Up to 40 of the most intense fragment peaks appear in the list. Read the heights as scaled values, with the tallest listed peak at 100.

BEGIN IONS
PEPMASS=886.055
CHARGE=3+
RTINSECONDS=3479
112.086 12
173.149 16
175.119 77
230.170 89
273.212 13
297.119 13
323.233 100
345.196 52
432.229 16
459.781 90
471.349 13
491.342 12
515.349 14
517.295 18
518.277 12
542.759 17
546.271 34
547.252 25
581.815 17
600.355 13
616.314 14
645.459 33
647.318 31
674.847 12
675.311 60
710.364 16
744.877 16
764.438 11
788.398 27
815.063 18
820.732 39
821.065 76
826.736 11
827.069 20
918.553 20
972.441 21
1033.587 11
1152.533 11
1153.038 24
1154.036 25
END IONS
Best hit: [TMT6plex]-DSNELS[Phospho]DS[Phospho]AGEEDSADLK[TMT6plex]R - 99%
Mods: a TMT 6/10/11-plex tag on the N-terminus, phosphorylation on S6, phosphorylation on S8 and a TMT 6/10/11-plex tag on K18 | Matched intensity: 69% | Bond coverage: 12 of 18 | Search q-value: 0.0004 | From protein: ATPase MORC2 (MORC2, Q9Y6X9) | Position in protein: 772-790 | Observed mass: 2655.143 Da | Order not fixed by the main ion series: S6-S8, G10-E11, S14-D16, L17-K18
Fragment ions: immonium R-NH3 = 112.09 | y1 = 175.12 | tag ion = 230.17 | y3 2+ = 323.23 | b1 = 345.20 | b2 = 432.23 | y6 2+ = 459.78 | LK[TMT6plex] internal = 471.35 | y2-NH3 = 515.35 | y7 2+ = 517.30 | a3 = 518.28 | b3 = 546.27 | y8 2+ = 581.82 | y3 = 645.46 | a4 = 647.32 | y10 2+ = 674.85 | b4 = 675.31 | y11 2+ = 710.36 | y12-H3PO4 2+ = 744.88 | b5 = 788.40 | y6 = 918.55 | b7-H3PO4 = 972.44 | y7 = 1033.59

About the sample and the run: Species of origin: Homo sapiens. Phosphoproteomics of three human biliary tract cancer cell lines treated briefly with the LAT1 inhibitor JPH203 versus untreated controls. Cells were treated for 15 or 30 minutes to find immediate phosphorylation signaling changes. Recorded for this sample: material: biliary tract cancer cells; strain: KKU-100; time: 15 min; extract: Fe(III)-IMAC phosphopeptide enrichment. Proteolysis was carried out with trypsin. The peptides were measured on Q Exactive.